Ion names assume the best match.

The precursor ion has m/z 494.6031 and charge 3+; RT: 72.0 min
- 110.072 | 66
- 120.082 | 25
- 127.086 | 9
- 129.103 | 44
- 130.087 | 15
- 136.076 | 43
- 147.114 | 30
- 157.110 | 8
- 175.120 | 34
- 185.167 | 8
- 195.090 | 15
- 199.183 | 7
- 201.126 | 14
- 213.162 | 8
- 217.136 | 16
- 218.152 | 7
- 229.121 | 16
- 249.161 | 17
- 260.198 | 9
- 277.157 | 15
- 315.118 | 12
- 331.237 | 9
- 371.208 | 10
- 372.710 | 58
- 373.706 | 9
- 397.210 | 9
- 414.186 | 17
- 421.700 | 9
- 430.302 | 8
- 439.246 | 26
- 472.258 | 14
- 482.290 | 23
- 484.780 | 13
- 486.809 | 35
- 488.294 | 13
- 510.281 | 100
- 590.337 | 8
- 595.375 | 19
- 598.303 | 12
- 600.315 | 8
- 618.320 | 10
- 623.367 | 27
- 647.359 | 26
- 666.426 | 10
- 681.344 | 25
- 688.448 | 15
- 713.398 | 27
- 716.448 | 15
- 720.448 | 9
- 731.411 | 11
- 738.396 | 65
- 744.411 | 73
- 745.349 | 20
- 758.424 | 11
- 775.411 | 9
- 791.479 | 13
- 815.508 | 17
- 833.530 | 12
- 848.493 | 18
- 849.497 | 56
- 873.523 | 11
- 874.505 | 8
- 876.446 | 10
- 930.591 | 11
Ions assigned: {"129.103": "y1-H2O", "130.087": "y1-NH3", "147.114": "y1", "201.126": "y2-NH3", "218.152": "y2", "331.237": "y3", "372.710": "y7 2+", "397.210": "int(ALDP)", "414.186": "int(PGC(+57.02)V)", "430.302": "y4", "439.246": "b4", "482.290": "a5", "510.281": "b5", "590.337": "y5", "595.375": "a6", "598.303": "int(PGC(+57.02)VLA)", "623.367": "b6", "647.359": "y6", "738.396": "b7", "744.411": "y7"}
Leading candidate: (+57.02)-RPGAALDPGC(+57.02)VLAK, 0.55

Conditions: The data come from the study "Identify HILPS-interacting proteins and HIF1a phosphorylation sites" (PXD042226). The sample was prepared from Homo sapiens. Sample conditions: material: RNA pull-down eluate; treatment: bait: biotinylated sense HILPS RNA. Digested with trypsin. Note that the data were acquired on Q Exactive with HCD fragmentation.